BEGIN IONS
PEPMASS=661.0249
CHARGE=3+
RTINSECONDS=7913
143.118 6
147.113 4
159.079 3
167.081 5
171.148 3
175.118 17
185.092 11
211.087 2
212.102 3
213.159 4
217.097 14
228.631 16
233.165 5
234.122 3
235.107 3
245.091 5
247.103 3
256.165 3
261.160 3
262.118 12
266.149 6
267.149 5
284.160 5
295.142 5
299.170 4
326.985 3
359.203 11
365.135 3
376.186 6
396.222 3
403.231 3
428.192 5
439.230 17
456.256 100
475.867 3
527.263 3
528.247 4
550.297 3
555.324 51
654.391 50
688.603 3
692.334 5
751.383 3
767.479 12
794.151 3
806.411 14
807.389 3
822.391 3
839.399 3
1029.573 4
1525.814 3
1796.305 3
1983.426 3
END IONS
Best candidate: FNPSVFFLDFLVVPPSR - high, 99%
Share of listed intensity explained: 79% | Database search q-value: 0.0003 | Source protein: DNA-directed RNA polymerase I subunit RPA1 (POLR1A, O95602) | Precursor neutral mass: 1980.053 Da | Stretches of unproven order: F1-N2, P3-F6, D9-F10, P15-S16
Peak labels: y1 at 175.118; y3 at 359.203; y4 at 456.256; y4++ at 228.631; y5 at 555.324; y6 at 654.391; y7 at 767.479; y9 at 1029.573; b2 at 262.118; b6 at 692.334; b7 at 839.399; b13 at 1525.814; y4-NH3 at 439.230; b2-NH3 at 245.091; b4-H2O at 428.192; b5-H2O at 527.263; b5-NH3 at 528.247; a2 at 234.122; int. PS-H2O at 167.081; int. PS at 185.092; int. NP at 212.102; int. LV at 213.159; int. FL-CO at 233.165; int. FL at 261.160; int. PSV-H2O at 266.149; int. FF-CO at 267.149; int. PSV at 284.160; int. FF at 295.142; int. FLD at 376.186

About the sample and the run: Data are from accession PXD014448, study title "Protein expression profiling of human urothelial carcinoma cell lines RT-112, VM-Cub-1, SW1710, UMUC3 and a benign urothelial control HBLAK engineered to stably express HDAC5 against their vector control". Organism of origin: Homo sapiens. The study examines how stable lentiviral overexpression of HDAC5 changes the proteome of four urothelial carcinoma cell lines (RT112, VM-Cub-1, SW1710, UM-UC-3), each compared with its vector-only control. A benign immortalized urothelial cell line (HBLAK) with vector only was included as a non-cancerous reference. Sample conditions: strain: UM-UC-3; material: cultured cells; genotype: HDAC5 overexpression (lentiviral); health: urothelial carcinoma; medium: DMEM GlutaMAX with 10% fetal calf serum. Enzyme used for proteolysis: trypsin. Fragmentation by HCD; spectra measured on Q Exactive.